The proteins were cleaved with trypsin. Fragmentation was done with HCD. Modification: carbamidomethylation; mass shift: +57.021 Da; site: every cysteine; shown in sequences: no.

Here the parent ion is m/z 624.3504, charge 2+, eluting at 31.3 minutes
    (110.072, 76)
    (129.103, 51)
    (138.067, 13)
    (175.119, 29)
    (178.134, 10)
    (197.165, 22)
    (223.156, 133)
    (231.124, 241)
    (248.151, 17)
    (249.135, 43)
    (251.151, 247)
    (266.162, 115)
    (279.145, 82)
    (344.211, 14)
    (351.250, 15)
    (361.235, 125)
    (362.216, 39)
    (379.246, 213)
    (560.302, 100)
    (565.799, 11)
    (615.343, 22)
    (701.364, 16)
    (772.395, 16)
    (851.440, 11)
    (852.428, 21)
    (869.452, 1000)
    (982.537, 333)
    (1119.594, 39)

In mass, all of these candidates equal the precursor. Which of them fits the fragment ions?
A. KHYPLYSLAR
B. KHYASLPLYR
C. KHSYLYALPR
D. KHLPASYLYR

Chosen: D (KHLPASYLYR).

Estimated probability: 0.99
Explained peaks: 110.072 H immonium, 175.119 y(1), 223.156 HL-CO internal, 248.151 b(2)-H2O, 249.135 b(2)-NH3, 251.151 HL internal, 266.162 b(2), 351.250 a(3), 361.235 b(3)-H2O, 362.216 b(3)-NH3, 379.246 b(3), 560.302 y(9)^2, 615.343 prec-H2O^2, 701.364 y(5), 772.395 y(6), 851.440 y(7)-H2O, 852.428 y(7)-NH3, 869.452 y(7), 982.537 y(8), 1119.594 y(9)